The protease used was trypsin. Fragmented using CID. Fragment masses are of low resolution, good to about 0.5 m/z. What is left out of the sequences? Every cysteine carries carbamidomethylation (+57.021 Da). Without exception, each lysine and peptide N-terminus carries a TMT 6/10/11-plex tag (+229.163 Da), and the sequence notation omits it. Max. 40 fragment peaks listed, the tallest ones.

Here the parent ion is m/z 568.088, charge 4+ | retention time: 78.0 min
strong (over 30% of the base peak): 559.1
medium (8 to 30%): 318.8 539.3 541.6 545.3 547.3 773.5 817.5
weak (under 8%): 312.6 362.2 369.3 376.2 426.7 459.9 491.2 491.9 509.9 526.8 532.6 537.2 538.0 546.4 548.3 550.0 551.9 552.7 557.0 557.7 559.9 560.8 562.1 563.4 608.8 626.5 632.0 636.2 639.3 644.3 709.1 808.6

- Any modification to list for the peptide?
  No modifications to list.

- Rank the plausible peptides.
  KIHEWVPPSTPYK (very strong)

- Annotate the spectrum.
  m/z 318.8: y3++
m/z 376.2: y1+
m/z 509.9: y7++
m/z 539.3: y2+
m/z 545.3: b10+++
m/z 559.1: y8++
m/z 636.2: y3+
m/z 817.5: b10++

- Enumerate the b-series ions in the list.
  b10.

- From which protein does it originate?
  NADH dehydrogenase [ubiquinone] 1 alpha subcomplex subunit 12 (Ndufa12, Q7TMF3), residues 133 to 145.